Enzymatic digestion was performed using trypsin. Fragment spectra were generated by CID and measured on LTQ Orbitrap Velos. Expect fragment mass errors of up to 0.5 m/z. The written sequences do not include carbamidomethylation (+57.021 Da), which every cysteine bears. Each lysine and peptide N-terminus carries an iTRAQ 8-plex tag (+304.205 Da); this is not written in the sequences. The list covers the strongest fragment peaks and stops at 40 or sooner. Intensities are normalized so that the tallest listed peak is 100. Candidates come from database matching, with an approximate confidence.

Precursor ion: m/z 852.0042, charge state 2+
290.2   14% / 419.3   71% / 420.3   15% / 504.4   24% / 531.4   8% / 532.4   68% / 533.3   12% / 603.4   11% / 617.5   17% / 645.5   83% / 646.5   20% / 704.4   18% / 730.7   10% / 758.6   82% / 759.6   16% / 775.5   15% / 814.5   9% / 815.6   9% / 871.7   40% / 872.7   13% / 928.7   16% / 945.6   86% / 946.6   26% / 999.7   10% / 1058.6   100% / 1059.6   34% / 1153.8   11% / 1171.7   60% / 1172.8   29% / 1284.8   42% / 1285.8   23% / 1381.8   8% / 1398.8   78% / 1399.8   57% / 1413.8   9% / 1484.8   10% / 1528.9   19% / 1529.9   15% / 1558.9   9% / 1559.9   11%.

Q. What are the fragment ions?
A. 290.2 y2, 603.4 y5, 704.4 y6, 775.5 y7, 945.6 y9, 1058.6 y10, 1171.7 y11, 1284.8 y12, 645.5 b3, 758.6 b4, 871.7 b5, 928.7 b6, 999.7 b7, 1413.8 b11, 1528.9 b12, 814.5 y8-H2O, 1153.8 b9-H2O, 504.4 a2, 617.5 a3, 730.7 a4, 419.3 b1 or y3, 532.4 y4 or b2, 646.5 b3 M+1, 759.6 b4 M+1, 872.7 b5 M+1, 946.6 y9 M+1, 1059.6 y10 M+1, 1172.8 y11 M+1, 1285.8 y12 M+1, 1529.9 b12 M+1

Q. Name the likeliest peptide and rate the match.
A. NLLLLGATAIEDR
Match probability: 99%

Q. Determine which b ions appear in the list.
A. b3, b4, b5, b6, b7, b11 and b12.

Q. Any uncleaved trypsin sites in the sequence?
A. No.

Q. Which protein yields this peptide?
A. Phospholipid-transporting ATPase (Atp8a2, A0A8I5ZQP3, Rattus norvegicus), residues 670 to 682 (other genes whose proteins hold it: 1).

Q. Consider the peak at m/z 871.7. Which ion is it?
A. Identity of m/z 871.7: b5 - the first 5 residues (NLLLL), charge 1+.